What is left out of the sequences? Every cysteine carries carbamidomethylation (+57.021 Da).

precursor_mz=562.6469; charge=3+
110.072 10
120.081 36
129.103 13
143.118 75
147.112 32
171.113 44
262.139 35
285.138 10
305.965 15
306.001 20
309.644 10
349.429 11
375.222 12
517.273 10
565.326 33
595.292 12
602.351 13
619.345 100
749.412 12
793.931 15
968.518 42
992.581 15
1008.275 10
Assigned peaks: y5 at 619.345 | a2 at 143.118 | b2 at 171.113 | Imm-F at 120.081 | y2 at 262.139 | y9 2+ at 565.326 | y1 at 147.112 | y14 2+ at 793.931 | y8 at 992.581 | y1-H2O at 129.103 | y3 at 375.222 | y13-H2O 2+ at 749.412 | Imm-H at 110.072
ID: VAETGVHFLIPFLDK
Match confidence: near certain, 99%
Mods: none
Matched intensity: 74%
Organism: Clostridioides difficile
Precursor neutral mass: 1684.919 Da

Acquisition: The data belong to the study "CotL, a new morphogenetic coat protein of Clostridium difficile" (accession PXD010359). The sample originates from Clostridioides difficile 630. The sample: strain: 630; material: spores; extract: total spore proteins, urea 8 M. The protease used was trypsin. Fragmentation by HCD; spectra measured on Q Exactive HF.